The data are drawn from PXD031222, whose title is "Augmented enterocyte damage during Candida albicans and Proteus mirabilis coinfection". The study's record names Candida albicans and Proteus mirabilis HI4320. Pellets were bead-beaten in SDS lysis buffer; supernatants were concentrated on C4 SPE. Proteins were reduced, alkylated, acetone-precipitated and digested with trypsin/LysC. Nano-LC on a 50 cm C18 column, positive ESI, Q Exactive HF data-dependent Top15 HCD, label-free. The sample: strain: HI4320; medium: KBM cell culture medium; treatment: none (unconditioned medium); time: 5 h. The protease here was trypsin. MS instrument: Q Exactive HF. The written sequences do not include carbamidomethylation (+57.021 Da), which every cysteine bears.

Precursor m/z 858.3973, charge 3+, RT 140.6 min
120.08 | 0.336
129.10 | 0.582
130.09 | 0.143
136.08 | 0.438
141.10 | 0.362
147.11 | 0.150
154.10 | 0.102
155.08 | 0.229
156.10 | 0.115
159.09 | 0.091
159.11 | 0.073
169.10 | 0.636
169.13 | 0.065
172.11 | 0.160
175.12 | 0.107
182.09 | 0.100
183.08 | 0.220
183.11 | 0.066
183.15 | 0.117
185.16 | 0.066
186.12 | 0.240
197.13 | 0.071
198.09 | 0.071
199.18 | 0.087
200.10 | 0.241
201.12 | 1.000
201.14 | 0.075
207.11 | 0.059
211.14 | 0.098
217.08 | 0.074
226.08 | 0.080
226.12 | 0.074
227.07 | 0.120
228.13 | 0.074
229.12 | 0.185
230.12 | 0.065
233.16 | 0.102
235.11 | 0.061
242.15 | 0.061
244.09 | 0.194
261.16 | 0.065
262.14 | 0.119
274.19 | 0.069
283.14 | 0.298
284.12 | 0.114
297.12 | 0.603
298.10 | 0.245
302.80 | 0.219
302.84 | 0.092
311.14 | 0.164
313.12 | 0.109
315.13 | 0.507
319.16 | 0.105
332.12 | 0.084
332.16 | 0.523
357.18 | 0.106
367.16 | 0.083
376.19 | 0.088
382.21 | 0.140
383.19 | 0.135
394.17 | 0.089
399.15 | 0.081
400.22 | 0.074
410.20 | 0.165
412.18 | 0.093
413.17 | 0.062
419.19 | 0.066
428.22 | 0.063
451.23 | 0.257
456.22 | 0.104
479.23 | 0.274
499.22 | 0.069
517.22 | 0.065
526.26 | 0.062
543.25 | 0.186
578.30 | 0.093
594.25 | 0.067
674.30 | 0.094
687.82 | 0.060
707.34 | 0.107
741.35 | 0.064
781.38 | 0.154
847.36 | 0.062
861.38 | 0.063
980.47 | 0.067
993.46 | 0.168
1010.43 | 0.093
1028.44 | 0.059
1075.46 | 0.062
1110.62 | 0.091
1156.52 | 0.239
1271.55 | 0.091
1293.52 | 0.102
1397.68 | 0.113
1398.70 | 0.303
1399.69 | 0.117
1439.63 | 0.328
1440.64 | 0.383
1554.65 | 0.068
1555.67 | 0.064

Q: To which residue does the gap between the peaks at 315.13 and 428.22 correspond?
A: Taking the difference yields 113.09, in agreement with leucine or isoleucine (L/I), residue mass 113.08.

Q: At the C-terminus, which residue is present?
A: Lysine (K).

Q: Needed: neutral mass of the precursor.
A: 2572.170 Da, obtained as 3 × (m/z − 1.00728).

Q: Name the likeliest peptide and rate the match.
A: QADIPAYFIDPADYPDREAYDK [almost certain, 99%]

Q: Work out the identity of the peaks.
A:
Imm-F 120.08
y1-18 129.10
y1-17 130.09
Imm-Y 136.08
y1 147.11
a2 172.11
b2-18 182.09
b2-17 183.08
b2 200.10
y2 262.14
internal-DPA 284.12
b3-18 297.12
b3-17 298.10
b3 315.13
internal-PAY 332.16
internal-FID 376.19
internal-DPAD 399.15
b4-18 410.20
b4 428.22
internal-PAYF 479.23
b6-18 578.30
internal-PAYFID 707.34
b7-18 741.35
y6 781.38
y8 993.46
y9 1156.52
y10 1271.55
y12 1439.63
y12 M+1 1440.64
y13 1554.65
Probably co-isolated: DIQDSVSEDGKPLLDVWMSHGDK, 3+, precursor 857.74. Ions: b2 229.12, y3 319.16, b3 357.18, y4 456.22, y5 543.25